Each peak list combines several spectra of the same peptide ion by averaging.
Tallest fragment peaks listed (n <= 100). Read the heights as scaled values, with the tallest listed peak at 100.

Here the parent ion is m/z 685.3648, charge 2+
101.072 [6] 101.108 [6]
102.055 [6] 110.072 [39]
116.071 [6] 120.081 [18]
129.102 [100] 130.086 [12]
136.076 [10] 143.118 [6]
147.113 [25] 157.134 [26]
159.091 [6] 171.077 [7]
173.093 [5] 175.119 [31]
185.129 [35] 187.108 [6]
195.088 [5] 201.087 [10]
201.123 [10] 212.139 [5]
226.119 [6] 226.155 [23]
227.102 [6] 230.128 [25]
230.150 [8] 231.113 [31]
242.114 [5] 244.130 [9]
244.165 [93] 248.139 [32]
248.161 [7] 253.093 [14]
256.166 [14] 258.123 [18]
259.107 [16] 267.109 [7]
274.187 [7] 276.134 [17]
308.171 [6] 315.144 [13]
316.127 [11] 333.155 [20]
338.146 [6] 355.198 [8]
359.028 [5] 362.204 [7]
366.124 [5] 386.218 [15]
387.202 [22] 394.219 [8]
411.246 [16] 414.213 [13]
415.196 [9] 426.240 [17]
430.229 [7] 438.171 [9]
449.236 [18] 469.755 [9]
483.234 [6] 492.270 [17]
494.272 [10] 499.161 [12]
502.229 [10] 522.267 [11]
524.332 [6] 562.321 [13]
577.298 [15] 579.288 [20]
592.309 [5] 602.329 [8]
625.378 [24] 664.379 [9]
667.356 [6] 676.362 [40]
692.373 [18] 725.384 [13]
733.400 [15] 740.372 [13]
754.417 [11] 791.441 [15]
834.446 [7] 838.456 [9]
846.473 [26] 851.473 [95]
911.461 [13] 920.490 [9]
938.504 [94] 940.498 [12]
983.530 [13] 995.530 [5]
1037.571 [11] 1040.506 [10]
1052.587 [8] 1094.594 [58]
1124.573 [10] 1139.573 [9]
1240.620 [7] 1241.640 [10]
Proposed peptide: QFGVSPETIHVR
Certainty: 99%
PTMs: none; Elemental formula: C61H96N18O18; Theoretical neutral mass: 1368.7150 Da; Explained intensity: 43%; Cleavages seen: 10 of 11
Annotation: 175.12 [y1], 274.19 [y2], 411.25 [y3], 524.33 [y4], 625.38 [y5], 754.42 [y6], 851.47 [y7], 426.24 [y7++], 938.50 [y8], 469.76 [y8++], 1037.57 [y9], 1094.59 [y10], 276.13 [b2], 333.16 [b3], 394.22 [y3-NH3], 834.45 [y7-NH3], 920.49 [y8-H2O], 258.12 [b2-H2O], 259.11 [b2-NH3], 315.14 [b3-H2O], 316.13 [b3-NH3], 414.21 [b4-H2O], 415.20 [b4-NH3], 502.23 [b5-NH3], 101.07 [a1], 248.14 [a2], 676.36 [p-H2O++], 187.11 [int(VS)], 226.12 [int(GVS-H2O)], 227.10 [int(PE)], 244.13 [int(GVS)], 102.06 [imm. E], 110.07 [imm. H], 120.08 [imm. F]

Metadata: Species of origin: Escherichia coli. The fragmentation method was HCD.